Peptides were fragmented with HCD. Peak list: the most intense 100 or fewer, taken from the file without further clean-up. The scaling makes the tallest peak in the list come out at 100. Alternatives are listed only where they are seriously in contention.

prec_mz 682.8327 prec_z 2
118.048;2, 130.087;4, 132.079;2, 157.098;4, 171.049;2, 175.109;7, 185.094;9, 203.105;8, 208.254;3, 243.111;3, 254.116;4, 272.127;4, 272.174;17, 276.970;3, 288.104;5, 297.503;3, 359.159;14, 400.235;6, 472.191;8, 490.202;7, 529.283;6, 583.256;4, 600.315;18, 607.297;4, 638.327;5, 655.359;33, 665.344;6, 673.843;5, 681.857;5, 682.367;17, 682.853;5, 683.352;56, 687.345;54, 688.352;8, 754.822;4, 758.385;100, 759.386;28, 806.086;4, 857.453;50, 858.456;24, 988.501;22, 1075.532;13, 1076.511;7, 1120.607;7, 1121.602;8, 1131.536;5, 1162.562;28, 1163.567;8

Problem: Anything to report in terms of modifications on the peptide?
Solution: Negative.

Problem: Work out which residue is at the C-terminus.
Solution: Arginine [R].

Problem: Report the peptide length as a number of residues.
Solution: A total of 13 residues.

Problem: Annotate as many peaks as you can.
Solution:
y2	272.17
y3	400.24
y4	529.28
y5	600.32
y6	687.35
y7	758.39
y8	857.45
y9	988.50
y10	1075.53
y11	1162.56
b2	203.11
b2-H2O	185.09
b3-H2O	272.13
b4-H2O	359.16
b5-H2O	490.20
a2	175.11
y6 13C	688.35
y7 13C	759.39
y8 13C	858.46
y11 13C	1163.57

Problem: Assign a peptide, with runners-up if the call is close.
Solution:
#1 TTSSMVASAEQPR	secure

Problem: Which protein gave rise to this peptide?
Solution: Protein phosphatase inhibitor 2 family member B (PPP1R2B, Q6NXS1), residues 21 to 33; number of other genes with the same peptide: 1.

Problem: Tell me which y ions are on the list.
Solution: y2, y3, y4, y5, y6, y7, y8, y9, y10 and y11.

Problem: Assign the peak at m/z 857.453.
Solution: The identity of the m/z 857.453 peak is y8: the last 8 residues (VASAEQPR), charge 1+.